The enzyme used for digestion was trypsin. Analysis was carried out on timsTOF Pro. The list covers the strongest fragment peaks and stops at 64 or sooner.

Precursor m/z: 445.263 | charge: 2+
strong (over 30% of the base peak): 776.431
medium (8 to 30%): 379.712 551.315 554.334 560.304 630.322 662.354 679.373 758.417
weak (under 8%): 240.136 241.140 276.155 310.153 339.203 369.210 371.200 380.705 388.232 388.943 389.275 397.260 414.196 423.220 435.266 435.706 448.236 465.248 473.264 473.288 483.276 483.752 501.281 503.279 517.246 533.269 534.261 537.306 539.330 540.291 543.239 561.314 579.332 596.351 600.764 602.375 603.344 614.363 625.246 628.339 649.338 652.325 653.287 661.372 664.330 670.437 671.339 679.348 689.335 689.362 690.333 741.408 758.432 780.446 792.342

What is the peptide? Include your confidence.
LPQKFEK [99%]

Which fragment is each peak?
276.155 (y2+); 339.203 (b3+); 379.712 (y6-H2O++); 423.220 (y3+); 501.281 (internal PQKF); 533.269 (internal QKFE); 551.315 (y4+); 596.351 (b5-H2O+); 614.363 (b5+); 630.322 (internal PQKFE); 661.372 (y5-H2O+); 662.354 (y5-NH3+); 679.373 (y5+); 758.417 (y6-H2O+); 776.431 (y6+)

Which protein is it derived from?
Transporter, CPA2 family (SAMN05444388_102239, A0A1M5ITT9), residues 656 to 662; number of other genes with the same peptide: 1.

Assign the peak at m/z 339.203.
Ion b3+ is the peak at m/z 339.203: the first 3 residues (LPQ), charge 1+.